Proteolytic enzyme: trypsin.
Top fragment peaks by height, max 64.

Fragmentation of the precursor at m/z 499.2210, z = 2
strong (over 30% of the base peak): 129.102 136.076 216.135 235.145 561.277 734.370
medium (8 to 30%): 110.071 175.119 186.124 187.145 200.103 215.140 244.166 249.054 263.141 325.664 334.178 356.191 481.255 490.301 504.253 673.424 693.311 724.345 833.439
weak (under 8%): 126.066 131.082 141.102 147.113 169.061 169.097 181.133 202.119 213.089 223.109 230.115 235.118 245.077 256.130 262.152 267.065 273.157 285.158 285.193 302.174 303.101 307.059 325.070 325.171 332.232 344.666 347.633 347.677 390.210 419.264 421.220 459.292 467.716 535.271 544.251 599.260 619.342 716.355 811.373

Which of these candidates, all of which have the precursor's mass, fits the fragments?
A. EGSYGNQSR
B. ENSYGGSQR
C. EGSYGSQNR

Option A, EGSYGNQSR. Count of matched b and y ions: 7 for A, 3 for B and 5 for C.

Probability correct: 99%
Matched peaks: 175.119 = y1; 262.152 = y2; 390.210 = y3; 504.253 = y4; 561.277 = y5; 724.345 = y6; 811.373 = y7; 544.251 = y5-NH3; 169.061 = b2-H2O; 136.076 = immonium Y